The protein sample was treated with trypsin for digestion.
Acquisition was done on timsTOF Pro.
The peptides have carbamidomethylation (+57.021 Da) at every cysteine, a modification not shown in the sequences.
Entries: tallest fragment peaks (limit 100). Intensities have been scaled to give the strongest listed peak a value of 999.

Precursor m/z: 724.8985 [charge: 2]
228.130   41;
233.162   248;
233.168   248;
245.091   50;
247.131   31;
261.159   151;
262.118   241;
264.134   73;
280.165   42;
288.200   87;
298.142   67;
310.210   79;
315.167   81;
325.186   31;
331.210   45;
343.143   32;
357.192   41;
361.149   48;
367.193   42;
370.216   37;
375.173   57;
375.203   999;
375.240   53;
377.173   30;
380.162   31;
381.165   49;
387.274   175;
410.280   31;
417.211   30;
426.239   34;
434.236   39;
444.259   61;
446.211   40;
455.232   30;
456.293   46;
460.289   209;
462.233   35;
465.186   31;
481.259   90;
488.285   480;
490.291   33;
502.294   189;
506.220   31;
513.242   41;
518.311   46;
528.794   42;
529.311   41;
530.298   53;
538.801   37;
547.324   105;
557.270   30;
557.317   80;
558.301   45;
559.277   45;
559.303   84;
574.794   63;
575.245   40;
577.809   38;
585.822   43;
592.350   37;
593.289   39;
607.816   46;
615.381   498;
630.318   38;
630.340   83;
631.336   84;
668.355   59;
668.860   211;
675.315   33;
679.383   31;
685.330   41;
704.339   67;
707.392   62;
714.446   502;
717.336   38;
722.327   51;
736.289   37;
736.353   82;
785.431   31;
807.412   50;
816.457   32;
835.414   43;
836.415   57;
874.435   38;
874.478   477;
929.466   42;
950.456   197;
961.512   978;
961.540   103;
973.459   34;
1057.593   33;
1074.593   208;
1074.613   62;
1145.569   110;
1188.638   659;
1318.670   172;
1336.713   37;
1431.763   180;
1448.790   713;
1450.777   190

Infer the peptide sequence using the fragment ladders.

The precursor has m/z 724.8985 and charge 2+, which gives a neutral mass of 1447.782 Da.

In the y series, reading runs from the C-terminus and begins at water plus a proton (19.018):
y2 288.200: +269.182 = maybe L/I + R; order not shown
y3 387.274: +99.074 = V
y4 502.294: +115.020 = D
y5 615.381: +113.087 = L/I
y6 714.446: +99.065 = V
y7 874.478: +160.032 = C(+57.02)
y8 961.512: +87.034 = S
y9 1074.593: +113.081 = L/I
y10 1188.638: +114.045 = N
Subtract the last y ion from the whole peptide (MH+): 260.15 = maybe F + L/I; order not shown

In the b series, reading runs from the N-terminus and begins at a proton (1.007):
b2 261.159: +260.152 = maybe F + L/I; order not shown
b3 375.203: +114.044 = N
b4 488.285: +113.082 = L/I

That gives [gap 260.152]NLSCVLDV[gap 269.182]; these steps do not settle the rest. Each L may be isoleucine.

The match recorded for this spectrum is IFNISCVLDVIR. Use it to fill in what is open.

260.152 Da is IF, whose residues add up to 260.152.
269.182 Da is IR, whose residues add up to 269.185.
Whole peptide: calculated 1447.786 Da, measured 1447.782.

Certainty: very high, 99%
Ion assignments: 233.162 -> a2; 261.159 -> b2; 262.118 -> int. FN; 288.200 -> y2; 315.167 -> int. NIS; 357.192 -> b3-18; 375.203 -> b3; 387.274 -> y3; 460.289 -> a4; 462.233 -> int. FNIS; 481.259 -> y8^2; 488.285 -> b4; 502.294 -> y4; 528.794 -> y9-18^2; 585.822 -> y10-18^2; 615.381 -> y5; 668.355 -> y11^2; 714.446 -> y6; 717.336 -> b6-18; 874.478 -> y7; 961.512 -> y8; 1074.593 -> y9; 1188.638 -> y10; 1318.670 -> y11-17; 1448.790 -> prec